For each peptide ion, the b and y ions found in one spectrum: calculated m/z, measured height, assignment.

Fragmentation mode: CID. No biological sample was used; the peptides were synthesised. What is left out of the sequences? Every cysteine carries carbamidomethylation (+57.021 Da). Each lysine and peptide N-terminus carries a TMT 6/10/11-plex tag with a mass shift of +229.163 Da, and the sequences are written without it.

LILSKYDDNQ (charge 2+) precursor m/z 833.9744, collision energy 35
343.254 : 130 = b1;
456.338 : 120 = b2;
507.360 : 50 = b5^2+;
569.422 : 80 = b3;
588.891 : 60 = b6^2+;
646.405 : 570 = b7^2+;
654.237 : 10 = y5;
656.454 : 40 = b4;
703.918 : 1000 = b8^2+;
760.940 : 330 = b9^2+;
1011.494 : 40 = y6;
1013.712 : 20 = b5;
1098.526 : 120 = y7;
1176.776 : 10 = b6;
1211.611 : 130 = y8;
1291.803 : 10 = b7;
1324.695 : 110 = y9

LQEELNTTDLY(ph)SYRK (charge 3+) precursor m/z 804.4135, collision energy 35
266.692 : 10 = y2^2+;
343.254 : 140 = b1;
348.224 : 40 = y3^2+;
376.276 : 210 = y1;
391.740 : 60 = y4^2+;
471.313 : 130 = b2;
513.255 : 50 = y5^2+;
532.377 : 20 = y2;
569.797 : 1000 = y6^2+;
600.355 : 200 = b3;
627.310 : 140 = y7^2+;
677.834 : 90 = y8^2+;
695.440 : 20 = y3;
728.358 : 160 = y9^2+;
729.398 : 400 = b4;
782.472 : 110 = y4;
785.379 : 120 = y10^2+;
841.921 : 120 = y11^2+;
842.482 : 430 = b5;
906.443 : 90 = y12^2+;
956.525 : 200 = b6;
970.964 : 70 = y13^2+;
1018.482 : 180 = b14^2+;
1025.502 : 90 = y5;
1034.993 : 20 = y14^2+;
1057.573 : 90 = b7;
1138.586 : 60 = y6;
1158.620 : 50 = b8;
1253.613 : 30 = y7;
1273.647 : 520 = b9;
1354.661 : 20 = y8;
1386.731 : 20 = b10;
1455.708 : 10 = y9;
1569.751 : 10 = y10;
1629.761 : 20 = b11

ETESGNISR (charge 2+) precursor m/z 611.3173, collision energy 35
175.119 : 50 = y1;
245.143 : 90 = y4^2+;
262.151 : 40 = y2;
359.213 : 270 = b1;
375.235 : 40 = y3;
381.691 : 10 = y7^2+;
432.215 : 40 = y8^2+;
460.260 : 140 = b2;
489.278 : 40 = y4;
546.299 : 90 = y5;
589.303 : 1000 = b3;
633.331 : 630 = y6;
676.335 : 150 = b4;
733.357 : 90 = b5;
762.374 : 140 = y7;
847.399 : 560 = b6;
863.422 : 490 = y8;
960.484 : 360 = b7;
1047.516 : 370 = b8

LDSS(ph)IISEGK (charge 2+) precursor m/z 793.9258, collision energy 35
343.254 : 70 = b1;
376.276 : 1000 = y1;
433.297 : 130 = y2;
438.274 : 10 = y6^2+;
458.281 : 280 = b2;
545.313 : 160 = b3;
562.340 : 90 = y3;
565.289 : 50 = y8^2+;
622.802 : 50 = y9^2+;
649.372 : 200 = y4;
712.312 : 140 = b4;
762.456 : 1000 = y5;
825.396 : 40 = b5;
875.540 : 280 = y6;
938.480 : 100 = b6;
1025.512 : 110 = b7;
1042.538 : 230 = y7;
1129.570 : 130 = y8;
1154.554 : 50 = b8;
1211.576 : 530 = b9;
1244.597 : 110 = y9

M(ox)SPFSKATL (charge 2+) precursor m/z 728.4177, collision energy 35
304.187 : 30 = y3;
331.226 : 10 = y4^2+;
374.742 : 10 = y5^2+;
377.206 : 240 = b1;
464.238 : 210 = b2;
496.803 : 30 = y7^2+;
540.319 : 20 = y8^2+;
561.290 : 10 = b3;
576.828 : 470 = b6^2+;
612.347 : 710 = b7^2+;
661.445 : 240 = y4;
662.870 : 640 = b8^2+;
708.359 : 70 = b4;
748.477 : 180 = y5;
795.391 : 60 = b5;
895.545 : 60 = y6;
992.598 : 1000 = y7;
1079.630 : 710 = y8

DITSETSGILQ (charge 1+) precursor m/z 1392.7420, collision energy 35
458.281 : 30 = b2;
559.329 : 60 = b3;
646.361 : 50 = b4;
747.388 : 40 = y7;
775.404 : 200 = b5;
876.451 : 150 = b6;
935.468 : 30 = y9;
963.483 : 130 = b7;
1020.505 : 480 = b8;
1133.589 : 1000 = b9;
1246.673 : 900 = b10

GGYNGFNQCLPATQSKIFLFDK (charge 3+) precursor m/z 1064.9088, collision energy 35
344.213 : 10 = b2;
376.276 : 300 = y1;
491.303 : 50 = y2;
507.276 : 40 = b3;
621.319 : 70 = b4;
638.371 : 100 = y3;
678.341 : 40 = b5;
684.936 : 70 = y7^2+;
728.452 : 70 = y8^2+;
751.455 : 90 = y4;
792.482 : 60 = y9^2+;
825.409 : 90 = b6;
843.006 : 100 = y10^2+;
878.524 : 30 = y11^2+;
898.524 : 230 = y5;
927.050 : 540 = y12^2+;
939.452 : 100 = b7;
983.593 : 90 = y13^2+;
1011.608 : 500 = y6;
1067.511 : 30 = b8;
1091.559 : 190 = b16^2+;
1127.637 : 40 = y15^2+;
1148.101 : 270 = b17^2+;
1184.659 : 70 = y16^2+;
1221.636 : 230 = b18^2+;
1227.541 : 130 = b9;
1258.193 : 30 = y17^2+;
1278.178 : 100 = b19^2+;
1286.703 : 120 = y18^2+;
1340.625 : 260 = b10;
1343.725 : 80 = y19^2+;
1351.712 : 170 = b20^2+;
1368.865 : 30 = y7;
1409.225 : 1000 = b21^2+;
1425.257 : 30 = y20^2+;
1437.678 : 10 = b11;
1453.767 : 40 = y21^2+;
1455.898 : 60 = y8;
1508.715 : 70 = b12;
1583.956 : 30 = y9;
1609.763 : 30 = b13;
1685.004 : 30 = y10;
1737.822 : 40 = b14;
1756.041 : 20 = y11;
1824.854 : 10 = b15;
1853.094 : 110 = y12

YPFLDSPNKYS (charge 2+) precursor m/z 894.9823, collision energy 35
393.234 : 380 = b1;
490.286 : 20 = b2;
626.371 : 40 = y3;
637.355 : 100 = b3;
650.343 : 10 = y9^2+;
698.869 : 100 = y10^2+;
740.414 : 40 = y4;
750.439 : 110 = b4;
760.929 : 160 = b9^2+;
837.467 : 270 = y5;
842.461 : 400 = b10^2+;
865.466 : 930 = b5;
924.499 : 1000 = y6;
952.498 : 100 = b6;
1039.526 : 170 = y7;
1152.610 : 80 = y8;
1163.593 : 20 = b8;
1299.678 : 40 = y9;
1396.731 : 760 = y10

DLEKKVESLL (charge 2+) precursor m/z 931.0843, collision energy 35
345.197 : 80 = b1;
458.281 : 60 = b2;
587.324 : 90 = b3;
637.926 : 220 = y7^2+;
651.423 : 270 = b5^2+;
700.958 : 310 = b6^2+;
702.447 : 50 = y8^2+;
758.989 : 1000 = y9^2+;
765.479 : 970 = b7^2+;
808.995 : 420 = b8^2+;
865.537 : 340 = b9^2+;
917.587 : 30 = y6;
944.582 : 60 = b4;
1274.845 : 100 = y7;
1301.840 : 10 = b5;
1400.908 : 10 = b6;
1403.887 : 30 = y8;
1516.971 : 70 = y9

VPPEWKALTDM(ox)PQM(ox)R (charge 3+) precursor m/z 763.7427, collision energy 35
329.239 : 167 = b1;
633.884 : 111 = b7^2+;
652.387 : 56 = b4;
690.426 : 111 = b8^2+;
694.301 : 222 = y5;
798.464 : 1000 = b10^2+;
819.421 : 111 = y11^2+;
980.995 : 500 = y14^2+

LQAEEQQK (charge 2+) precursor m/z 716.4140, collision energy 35
343.254 : 660 = b1;
376.276 : 670 = y1;
381.221 : 32 = y4^2+;
445.743 : 32 = y5^2+;
471.313 : 936 = b2;
504.334 : 372 = y2;
542.350 : 372 = b3;
545.291 : 64 = y7^2+;
632.393 : 766 = y3;
671.393 : 1000 = b4;
761.435 : 734 = y4;
800.435 : 798 = b5;
890.478 : 617 = y5;
928.494 : 362 = b6;
961.515 : 862 = y6;
1056.552 : 489 = b7;
1089.574 : 798 = y7

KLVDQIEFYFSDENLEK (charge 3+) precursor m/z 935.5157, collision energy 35
350.760 : 40 = b2^2+;
376.276 : 160 = y1;
400.294 : 40 = b3^2+;
457.807 : 600 = b4^2+;
505.318 : 240 = y2;
521.837 : 250 = b5^2+;
578.379 : 160 = b6^2+;
587.428 : 40 = b1;
605.811 : 20 = y8^2+;
618.402 : 140 = y3;
642.900 : 660 = b7^2+;
687.343 : 30 = y9^2+;
700.512 : 20 = b2;
716.434 : 670 = b8^2+;
732.445 : 240 = y4;
760.877 : 20 = y10^2+;
797.966 : 1000 = b9^2+;
799.581 : 120 = b3;
825.398 : 20 = y11^2+;
861.488 : 220 = y5;
871.500 : 620 = b10^2+;
881.940 : 30 = y12^2+;
914.608 : 290 = b4;
972.530 : 440 = b12^2+;
976.515 : 220 = y6;
1037.051 : 320 = b13^2+;
1042.666 : 70 = b5;
1053.017 : 10 = y15^2+;
1063.547 : 520 = y7;
1094.072 : 320 = b14^2+;
1150.614 : 350 = b15^2+;
1155.750 : 80 = b6;
1210.615 : 410 = y8;
1215.136 : 290 = b16^2+;
1284.793 : 100 = b7;
1373.679 : 160 = y9;
1431.861 : 70 = b8;
1520.747 : 70 = y10;
1594.925 : 40 = b9;
1649.790 : 50 = y11;
1741.993 : 20 = b10;
1890.932 : 40 = y13

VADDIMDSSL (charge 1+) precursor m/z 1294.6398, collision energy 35
400.276 : 20 = b2;
515.303 : 210 = b3;
630.330 : 460 = b4;
743.414 : 210 = b5;
874.454 : 170 = b6;
989.481 : 1000 = b7;
1076.513 : 230 = b8;
1163.545 : 170 = b9

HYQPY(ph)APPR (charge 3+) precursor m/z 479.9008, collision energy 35
329.679 : 110 = b3^2+;
367.229 : 50 = b1;
369.224 : 30 = y3;
390.676 : 1000 = y6^2+;
440.262 : 30 = y4;
499.720 : 10 = b5^2+;
530.292 : 50 = b2;
535.239 : 10 = b6^2+;
658.351 : 330 = b3;
683.291 : 10 = y5;
780.344 : 110 = y6